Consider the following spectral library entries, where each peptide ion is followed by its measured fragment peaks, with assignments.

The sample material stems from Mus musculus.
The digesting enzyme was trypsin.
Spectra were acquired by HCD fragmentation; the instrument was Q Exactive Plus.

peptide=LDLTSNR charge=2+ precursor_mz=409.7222
60.045 [4.51] (immonium S)
66.441 [2.38]
70.066 [20.52]
72.081 [28.42]
74.061 [4.42] (immonium T)
84.045 [5.93]
84.081 [21.39]
86.097 [100.00] (immonium L/I)
87.056 [3.73] (immonium N)
88.040 [4.62] (immonium D)
101.071 [3.46]
102.055 [3.23]
104.053 [6.41]
110.071 [12.21]
112.087 [3.04] (immonium R-NH3)
113.071 [3.90]
115.087 [2.40]
120.081 [12.26]
129.102 [22.96]
130.086 [9.27]
136.075 [10.92]
143.117 [8.04]
147.112 [17.96]
155.117 [2.39]
157.133 [2.80]
158.092 [3.40] (y1-NH3)
159.091 [3.91]
166.086 [4.18]
169.133 [4.17]
170.060 [4.22]
171.113 [2.69]
175.119 [17.25] (y1)
183.112 [9.14]
187.144 [2.64]
197.128 [4.32]
199.180 [5.29]
200.139 [5.45]
201.123 [14.47] (a2)
204.134 [4.16]
207.111 [2.76]
215.138 [6.39]
223.107 [12.68]
229.118 [10.01] (b2)
234.121 [4.32]
234.143 [4.96]
235.105 [3.67]
244.165 [4.81]
247.111 [6.38]
279.134 [7.20]
294.180 [4.54]
335.174 [2.89]
344.715 [4.46]
376.193 [7.92] (y3)
400.226 [2.80]
419.240 [3.31]
477.240 [17.15] (y4)
556.320 [3.96]
567.260 [2.44]
574.357 [2.52]
575.314 [3.51]
576.303 [2.39]
590.324 [21.14] (y5)
705.351 [11.01] (y6)
721.389 [2.42]
Conf.: high, 95%